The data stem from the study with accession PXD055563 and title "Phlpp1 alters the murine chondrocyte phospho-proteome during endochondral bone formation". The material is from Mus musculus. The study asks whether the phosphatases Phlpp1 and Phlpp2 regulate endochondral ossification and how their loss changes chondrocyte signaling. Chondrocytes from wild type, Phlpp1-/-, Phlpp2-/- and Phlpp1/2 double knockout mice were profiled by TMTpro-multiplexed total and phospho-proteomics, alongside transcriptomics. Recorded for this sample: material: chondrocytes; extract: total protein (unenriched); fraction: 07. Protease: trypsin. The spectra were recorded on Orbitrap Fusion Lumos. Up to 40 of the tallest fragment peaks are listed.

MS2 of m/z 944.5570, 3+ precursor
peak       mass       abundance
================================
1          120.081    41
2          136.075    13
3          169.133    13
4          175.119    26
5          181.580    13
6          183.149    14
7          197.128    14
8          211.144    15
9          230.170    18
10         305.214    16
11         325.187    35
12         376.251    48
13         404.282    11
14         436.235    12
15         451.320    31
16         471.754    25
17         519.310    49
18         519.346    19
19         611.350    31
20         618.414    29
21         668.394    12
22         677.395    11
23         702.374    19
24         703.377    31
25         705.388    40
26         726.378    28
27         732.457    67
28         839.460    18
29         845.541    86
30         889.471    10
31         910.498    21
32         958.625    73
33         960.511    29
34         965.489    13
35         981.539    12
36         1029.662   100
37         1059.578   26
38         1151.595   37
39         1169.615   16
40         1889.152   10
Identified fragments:
* 169.13 = int PV-CO
* 183.15 = int PL-CO
* 197.13 = int PV
* 211.14 = int PL
* 305.21 = cleaved tag
* 325.19 = int PLN
* 451.32 = y1
* 519.35 = b2
* 611.35 = y2
* 618.41 = b3
* 726.38 = y3
* 732.46 = b4
* 839.46 = y4
* 845.54 = b5
* 910.50 = y5
* 958.63 = b6
* 981.54 = y6
* 1029.66 = b7
* 1151.60 = y8-H2O
* 1169.62 = y8
Assignment: [+304.2071]-TLVNLLAPLNPVLSTAALDC[+57.0215]K[+304.2071] (confidence 99%)
Mods: a TMTpro tag on the N-terminus, carbamidomethylation on C20 and a TMTpro tag on K21; Chemical formula: C115[13C]14H221N27[15N]4O36S; Calculated monoisotopic mass: 2830.6487 Da; Precursor mass error: +0.2 ppm; Bond coverage: 13 of 20; Source protein: Large ribosomal subunit protein mL65 (Mrps30, Q9D0G0); Position in protein: 177-197; Neutral mass: 2830.649 Da